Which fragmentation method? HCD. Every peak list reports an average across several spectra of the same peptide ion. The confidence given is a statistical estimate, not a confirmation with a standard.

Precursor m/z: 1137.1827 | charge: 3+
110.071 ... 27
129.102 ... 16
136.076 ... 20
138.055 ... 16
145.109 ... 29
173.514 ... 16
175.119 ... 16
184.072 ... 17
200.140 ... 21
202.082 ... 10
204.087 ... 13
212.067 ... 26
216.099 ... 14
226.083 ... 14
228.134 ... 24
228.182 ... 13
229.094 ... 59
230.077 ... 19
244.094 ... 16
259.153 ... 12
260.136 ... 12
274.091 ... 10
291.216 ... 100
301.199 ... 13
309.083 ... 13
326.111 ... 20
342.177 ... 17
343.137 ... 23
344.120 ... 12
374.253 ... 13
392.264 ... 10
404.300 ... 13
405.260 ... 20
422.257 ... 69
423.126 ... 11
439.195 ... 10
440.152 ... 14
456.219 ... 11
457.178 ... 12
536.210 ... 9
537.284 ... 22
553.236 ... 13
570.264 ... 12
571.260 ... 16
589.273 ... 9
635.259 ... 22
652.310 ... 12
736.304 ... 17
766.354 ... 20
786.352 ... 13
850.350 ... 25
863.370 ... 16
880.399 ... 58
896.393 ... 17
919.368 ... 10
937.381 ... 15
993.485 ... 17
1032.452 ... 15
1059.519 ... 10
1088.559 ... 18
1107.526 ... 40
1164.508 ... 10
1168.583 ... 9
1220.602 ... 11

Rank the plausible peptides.
[+144.1021]-DM[+15.9949]NNTNSLNNNNINNNNNININNDDMK[+144.1021] (99%)

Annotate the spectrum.
291.216: y1; 422.257: y2; 880.399: y6; 1107.526: y8; 145.109: whole tag; 850.350: b6; 343.137: NNN internal; 635.259: b4; 537.284: y3; 766.354: y5; 736.304: b5; 993.485: y7; 342.177: LNN internal; 571.260: b4-CH4SO; 863.370: y6-NH3; 1032.452: b8-H2O; 937.381: b7; 786.352: b6-CH4SO; 457.178: NNNN internal; 652.310: y4; 344.120: NND internal; 260.136: b1; 1220.602: y9; 456.219: LNNN internal; 1164.508: b9; 919.368: b7-H2O

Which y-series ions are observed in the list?
y1, y2, y3, y4, y5, y6, y7, y8 and y9.

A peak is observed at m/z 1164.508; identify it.
That peak, m/z 1164.508, is b9: the first 9 residues (DMNNTNSLN), charge 1+.

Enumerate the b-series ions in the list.
b1, b4, b5, b6, b7 and b9.